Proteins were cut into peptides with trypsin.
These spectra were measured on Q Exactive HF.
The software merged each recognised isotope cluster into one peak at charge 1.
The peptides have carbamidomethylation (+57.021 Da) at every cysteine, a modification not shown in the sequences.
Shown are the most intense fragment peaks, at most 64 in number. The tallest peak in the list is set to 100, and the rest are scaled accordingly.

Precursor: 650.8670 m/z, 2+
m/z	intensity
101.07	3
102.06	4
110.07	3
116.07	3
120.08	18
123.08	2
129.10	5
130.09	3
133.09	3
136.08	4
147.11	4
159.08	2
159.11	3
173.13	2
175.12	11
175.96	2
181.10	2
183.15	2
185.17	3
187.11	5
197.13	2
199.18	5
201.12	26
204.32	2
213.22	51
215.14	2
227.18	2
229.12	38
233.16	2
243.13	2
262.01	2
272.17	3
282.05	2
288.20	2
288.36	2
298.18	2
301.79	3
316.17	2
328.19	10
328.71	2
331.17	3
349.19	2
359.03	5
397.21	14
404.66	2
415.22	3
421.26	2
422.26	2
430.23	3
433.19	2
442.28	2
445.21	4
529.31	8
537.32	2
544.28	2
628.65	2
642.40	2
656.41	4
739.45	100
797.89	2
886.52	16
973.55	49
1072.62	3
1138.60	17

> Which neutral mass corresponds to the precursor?
The m/z less the proton mass (1.00728), all multiplied by 2, is 1299.719 Da.

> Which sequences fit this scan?
DLVSFPLSPAVR
Estimated probability: 0.99
Alternative assignments: n/a

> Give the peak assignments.
175.12: y(1)
442.28: y(4)
529.31: y(5)
642.40: y(6)
739.45: y(7)
886.52: y(8)
973.55: y(9)
1072.62: y(10)
229.12: b(2)
328.19: b(3)
415.22: b(4)
397.21: b(4)-H2O
544.28: b(5)-H2O
201.12: a(2)
159.11: int VS-CO
187.11: int VS
298.18: int PLS
120.08: immonium F

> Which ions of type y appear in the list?
y1, y4, y5, y6, y7, y8, y9 and y10.

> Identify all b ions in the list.
b2, b3 and b4.

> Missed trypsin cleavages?
No.